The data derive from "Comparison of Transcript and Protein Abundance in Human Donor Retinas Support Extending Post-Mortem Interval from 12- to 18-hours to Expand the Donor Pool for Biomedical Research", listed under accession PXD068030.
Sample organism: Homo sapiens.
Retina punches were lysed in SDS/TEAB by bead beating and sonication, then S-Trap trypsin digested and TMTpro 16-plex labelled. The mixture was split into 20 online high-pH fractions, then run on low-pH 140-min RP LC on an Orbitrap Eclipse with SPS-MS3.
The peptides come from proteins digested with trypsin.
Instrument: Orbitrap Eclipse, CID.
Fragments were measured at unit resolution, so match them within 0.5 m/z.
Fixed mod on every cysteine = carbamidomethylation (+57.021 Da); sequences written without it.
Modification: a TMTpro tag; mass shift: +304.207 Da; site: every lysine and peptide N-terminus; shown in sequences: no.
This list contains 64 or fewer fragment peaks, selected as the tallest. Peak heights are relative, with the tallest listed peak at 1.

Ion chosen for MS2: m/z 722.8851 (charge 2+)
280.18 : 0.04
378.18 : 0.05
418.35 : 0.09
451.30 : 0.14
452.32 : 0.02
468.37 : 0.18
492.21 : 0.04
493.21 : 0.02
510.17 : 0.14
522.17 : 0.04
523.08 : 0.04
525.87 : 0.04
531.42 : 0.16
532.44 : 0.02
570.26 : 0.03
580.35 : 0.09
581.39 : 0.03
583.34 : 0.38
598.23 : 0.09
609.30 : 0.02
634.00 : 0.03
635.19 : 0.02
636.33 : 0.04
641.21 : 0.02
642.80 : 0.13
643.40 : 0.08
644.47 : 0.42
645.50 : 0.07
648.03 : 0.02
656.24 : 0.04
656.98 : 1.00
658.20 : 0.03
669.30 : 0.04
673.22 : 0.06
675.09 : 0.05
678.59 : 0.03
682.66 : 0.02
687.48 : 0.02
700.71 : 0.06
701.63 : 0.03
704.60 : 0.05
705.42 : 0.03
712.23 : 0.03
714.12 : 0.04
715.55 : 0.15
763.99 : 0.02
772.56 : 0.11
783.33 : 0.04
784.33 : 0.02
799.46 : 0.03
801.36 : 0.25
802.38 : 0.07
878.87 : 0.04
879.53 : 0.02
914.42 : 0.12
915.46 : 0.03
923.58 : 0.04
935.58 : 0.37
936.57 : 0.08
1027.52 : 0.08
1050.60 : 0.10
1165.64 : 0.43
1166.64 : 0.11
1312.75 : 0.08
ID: LLLAGYDDFN
Probability correct: 0.99
Mods: only the fixed ones; Formula: C61[13C]7H102N12[15N]2O20; Monoisotopic mass: 1443.7570 Da; Mass error: -1.0 ppm; Matched intensity: 52%; Bond coverage: 9 of 9; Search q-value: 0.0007; Measured neutral mass: 1443.756 Da; Specificity: one end was not made by the enzyme; Residues the ladder does not order: none
Assignments:
280.18 : 0.04 = y2
378.18 : 0.05 = y3-NH3
418.35 : 0.09 = b1
451.30 : 0.14 = n/a
452.32 : 0.02 = n/a
468.37 : 0.18 = n/a
492.21 : 0.04 = y4-H2O
493.21 : 0.02 = n/a
510.17 : 0.14 = y4
522.17 : 0.04 = n/a
523.08 : 0.04 = n/a
525.87 : 0.04 = n/a
531.42 : 0.16 = b2
532.44 : 0.02 = b2 isotope
570.26 : 0.03 = n/a
580.35 : 0.09 = n/a
581.39 : 0.03 = n/a
583.34 : 0.38 = n/a
598.23 : 0.09 = n/a
609.30 : 0.02 = n/a
634.00 : 0.03 = n/a
635.19 : 0.02 = n/a
636.33 : 0.04 = n/a
641.21 : 0.02 = n/a
642.80 : 0.13 = n/a
643.40 : 0.08 = n/a
644.47 : 0.42 = b3
645.50 : 0.07 = b3 isotope
648.03 : 0.02 = n/a
656.24 : 0.04 = y5-NH3
656.98 : 1.00 = n/a
658.20 : 0.03 = n/a
669.30 : 0.04 = n/a
673.22 : 0.06 = y5
675.09 : 0.05 = n/a
678.59 : 0.03 = n/a
682.66 : 0.02 = n/a
687.48 : 0.02 = a4
700.71 : 0.06 = n/a
701.63 : 0.03 = n/a
704.60 : 0.05 = n/a
705.42 : 0.03 = n/a
712.23 : 0.03 = y6-H2O
714.12 : 0.04 = n/a
715.55 : 0.15 = b4
763.99 : 0.02 = n/a
772.56 : 0.11 = b5
783.33 : 0.04 = y7-H2O
784.33 : 0.02 = n/a
799.46 : 0.03 = n/a
801.36 : 0.25 = y7
802.38 : 0.07 = y7 isotope
878.87 : 0.04 = n/a
879.53 : 0.02 = n/a
914.42 : 0.12 = y8
915.46 : 0.03 = y8 isotope
923.58 : 0.04 = n/a
935.58 : 0.37 = b6
936.57 : 0.08 = b6 isotope
1027.52 : 0.08 = y9
1050.60 : 0.10 = b7
1165.64 : 0.43 = b8
1166.64 : 0.11 = b8 isotope
1312.75 : 0.08 = b9